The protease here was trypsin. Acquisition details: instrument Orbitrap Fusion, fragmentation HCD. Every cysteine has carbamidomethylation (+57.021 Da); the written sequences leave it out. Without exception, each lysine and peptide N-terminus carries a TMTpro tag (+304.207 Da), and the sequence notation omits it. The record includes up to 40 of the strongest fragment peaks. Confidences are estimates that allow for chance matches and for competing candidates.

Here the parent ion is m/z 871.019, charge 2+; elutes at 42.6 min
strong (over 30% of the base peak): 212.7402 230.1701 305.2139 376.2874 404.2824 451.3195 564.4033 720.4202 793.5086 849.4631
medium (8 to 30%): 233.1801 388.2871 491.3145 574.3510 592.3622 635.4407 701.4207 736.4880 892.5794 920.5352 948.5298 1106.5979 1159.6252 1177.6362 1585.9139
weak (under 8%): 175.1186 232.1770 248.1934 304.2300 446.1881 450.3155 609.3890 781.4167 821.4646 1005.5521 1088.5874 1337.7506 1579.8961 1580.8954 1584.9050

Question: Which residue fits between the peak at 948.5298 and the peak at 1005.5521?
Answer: gap=57.0223; residue=glycine (G); residue mass=57.0215

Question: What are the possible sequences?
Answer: VSTQEVGTAIK
Estimated confidence: 99%

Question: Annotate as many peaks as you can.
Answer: 305.2139 is cleaved tag, 376.2874 is a1, 404.2824 is b1, 446.1881 is int STQE, 451.3195 is y1, 491.3145 is b2, 564.4033 is y2, 574.3510 is b3-H2O, 592.3622 is b3, 635.4407 is y3, 720.4202 is b4, 736.4880 is y4, 793.5086 is y5, 821.4646 is a5, 849.4631 is b5, 892.5794 is y6, 920.5352 is a6, 948.5298 is b6, 1005.5521 is b7, 1088.5874 is b8-H2O, 1106.5979 is b8, 1159.6252 is b9-H2O, 1177.6362 is b9, 1337.7506 is y10

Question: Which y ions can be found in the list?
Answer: y1, y2, y3, y4, y5, y6 and y10.